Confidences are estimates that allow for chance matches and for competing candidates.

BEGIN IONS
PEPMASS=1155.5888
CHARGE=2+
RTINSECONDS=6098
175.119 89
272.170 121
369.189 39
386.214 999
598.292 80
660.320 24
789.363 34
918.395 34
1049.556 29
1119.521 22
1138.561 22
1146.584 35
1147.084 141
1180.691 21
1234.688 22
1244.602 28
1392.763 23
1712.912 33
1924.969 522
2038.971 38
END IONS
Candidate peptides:
#1 KSESEVEEAAAIIAQRPDNPR [good]
Modifications: none; Elemental formula: C96H160N30O36; Monoisotopic mass: 2309.1612 Da; Error: +0.8 ppm; Intensity explained: 96%; Source protein: Drebrin (Dbn1, Q9QXS6); Taxon: Mus musculus; Order not fixed by the main ion series: K1-V6, A9-I12, I13-R16, P17-D18
Annotated peaks: 175.119 is y1 | 272.170 is y2 | 369.189 is y3-NH3 | 386.214 is y3 | 598.292 is y5 | 660.320 is b6 | 789.363 is b7 | 918.395 is b8 | 1049.556 is y9-NH3 | 1146.584 is prec-H2O 2+ | 1147.084 is prec-NH3 2+ | 1244.602 is b12 | 1392.763 is y13 | 1712.912 is b16 | 1924.969 is b18 | 2038.971 is b19

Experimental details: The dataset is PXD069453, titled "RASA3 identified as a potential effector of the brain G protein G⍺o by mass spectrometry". Species of origin: Mus musculus. Conditions of this sample: material: whole brain lysate immunoprecipitate; treatment: anti-Gαo IP, GDP; dose: 100 µM nucleotide; extract: gel plug in-gel tryptic digest. The proteins had been digested by trypsin. Data acquired on Q Exactive Plus.